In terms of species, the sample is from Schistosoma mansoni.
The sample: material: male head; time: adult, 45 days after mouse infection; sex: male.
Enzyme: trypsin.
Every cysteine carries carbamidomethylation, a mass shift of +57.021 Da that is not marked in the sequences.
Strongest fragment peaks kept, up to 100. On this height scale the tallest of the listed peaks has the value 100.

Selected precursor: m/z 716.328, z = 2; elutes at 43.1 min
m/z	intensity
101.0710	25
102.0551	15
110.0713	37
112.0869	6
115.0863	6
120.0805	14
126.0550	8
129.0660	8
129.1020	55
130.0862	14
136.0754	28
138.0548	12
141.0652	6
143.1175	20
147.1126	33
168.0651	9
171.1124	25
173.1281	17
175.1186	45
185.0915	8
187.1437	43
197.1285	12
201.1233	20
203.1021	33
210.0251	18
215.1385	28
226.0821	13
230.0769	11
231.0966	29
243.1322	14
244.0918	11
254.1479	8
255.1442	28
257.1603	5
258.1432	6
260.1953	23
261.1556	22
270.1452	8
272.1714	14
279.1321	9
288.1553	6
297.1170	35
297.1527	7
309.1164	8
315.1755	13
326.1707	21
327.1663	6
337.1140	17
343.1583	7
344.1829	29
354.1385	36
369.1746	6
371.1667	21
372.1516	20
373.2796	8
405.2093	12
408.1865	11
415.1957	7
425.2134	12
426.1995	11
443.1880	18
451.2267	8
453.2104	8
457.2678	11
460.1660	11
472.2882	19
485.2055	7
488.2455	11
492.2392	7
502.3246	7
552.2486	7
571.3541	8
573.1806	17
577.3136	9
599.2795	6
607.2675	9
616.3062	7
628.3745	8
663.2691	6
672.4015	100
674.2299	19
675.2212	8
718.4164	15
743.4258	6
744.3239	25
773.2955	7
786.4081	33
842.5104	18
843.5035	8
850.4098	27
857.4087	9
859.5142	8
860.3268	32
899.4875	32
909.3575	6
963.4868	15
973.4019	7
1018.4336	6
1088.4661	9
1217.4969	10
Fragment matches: 175.1186 y1 +R, 492.2392 y4 +ETS, 607.2675 y5 +D, 744.3239 y6 +H, 857.4087 y7 +I, 1088.4661 y9 +AC, 215.1385 b2 +TL, 344.1829 b3 +E, 197.1285 b2-18, 326.1707 b3-18, 187.1437 a2, 102.0551 E immonium, 110.0713 H immonium, 112.0869 R-17 immonium
Proposed sequence: TLEACIHDETSR
Confidence: very strong, 99%
Modifications: only the fixed ones; Matched intensity: 18%; Source protein: Annexin (G4VI66); Species: Schistosoma mansoni; Precursor neutral mass: 1430.641 Da; Residues the ladder does not order: T1-L2, A4-C5, E9-S11